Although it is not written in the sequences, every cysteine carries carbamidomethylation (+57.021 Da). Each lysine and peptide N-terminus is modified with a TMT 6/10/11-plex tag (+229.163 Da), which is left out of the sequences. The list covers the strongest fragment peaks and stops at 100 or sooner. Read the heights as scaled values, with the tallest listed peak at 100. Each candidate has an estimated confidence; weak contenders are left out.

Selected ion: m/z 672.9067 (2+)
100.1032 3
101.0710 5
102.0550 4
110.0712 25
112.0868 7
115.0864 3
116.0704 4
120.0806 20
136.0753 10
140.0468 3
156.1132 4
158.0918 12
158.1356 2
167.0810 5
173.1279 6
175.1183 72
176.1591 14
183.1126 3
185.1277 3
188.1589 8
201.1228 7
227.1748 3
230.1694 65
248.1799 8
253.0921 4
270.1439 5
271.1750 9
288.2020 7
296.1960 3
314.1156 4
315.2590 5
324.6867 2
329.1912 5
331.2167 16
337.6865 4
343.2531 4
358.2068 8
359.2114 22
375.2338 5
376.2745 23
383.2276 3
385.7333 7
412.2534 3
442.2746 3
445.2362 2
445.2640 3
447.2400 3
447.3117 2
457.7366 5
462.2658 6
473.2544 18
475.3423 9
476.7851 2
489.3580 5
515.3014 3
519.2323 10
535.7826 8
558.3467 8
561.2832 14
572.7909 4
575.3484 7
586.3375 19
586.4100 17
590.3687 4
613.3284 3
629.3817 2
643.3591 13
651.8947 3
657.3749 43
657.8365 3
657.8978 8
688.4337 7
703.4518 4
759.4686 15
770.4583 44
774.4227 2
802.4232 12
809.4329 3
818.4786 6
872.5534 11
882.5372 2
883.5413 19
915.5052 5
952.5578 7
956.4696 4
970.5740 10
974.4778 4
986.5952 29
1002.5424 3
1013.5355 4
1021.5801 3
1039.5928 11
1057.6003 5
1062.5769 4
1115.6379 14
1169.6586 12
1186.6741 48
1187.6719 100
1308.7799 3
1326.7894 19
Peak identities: [(102.06, "imm(E)"), (112.09, "imm(R-NH3)"), (158.09, "y1-NH3"), (175.12, "y1"), (230.17, "cleaved tag"), (271.18, "y2-NH3"), (288.20, "y2"), (331.22, "a1"), (358.21, "y3-NH3"), (359.21, "b1"), (375.23, "y3"), (412.25, "int. NLAL"), (445.24, "y4-NH3"), (445.26, "a2"), (462.27, "y4"), (473.25, "b2"), (558.35, "a3"), (575.35, "y5"), (586.34, "b3"), (629.38, "a4"), (657.37, "b4"), (688.43, "y6"), (759.47, "y7"), (770.46, "b5"), (872.55, "y8"), (883.54, "b6"), (952.56, "b7-H2O"), (970.57, "b7"), (986.60, "y9"), (1039.59, "b8-H2O"), (1057.60, "b8")]
Candidate: ENLALLSSLR (prob. 99%)
PTMs: only the fixed ones
Elemental formula: C56[13C]4H106N15[15N]O18
Calculated mass: 1343.7976 Da
From protein: Rab5 GDP/GTP exchange factor (NEMVEDRAFT_v1g183590, A7RZ08)
Position in protein: 419-428
Residues whose order the peaks leave open: none

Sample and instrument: The sample was obtained from Nematostella vectensis. Sample details: material: decellularized mesoglea (extracellular matrix). The protein sample was treated with trypsin for digestion. Instrument for these spectra: Q Exactive.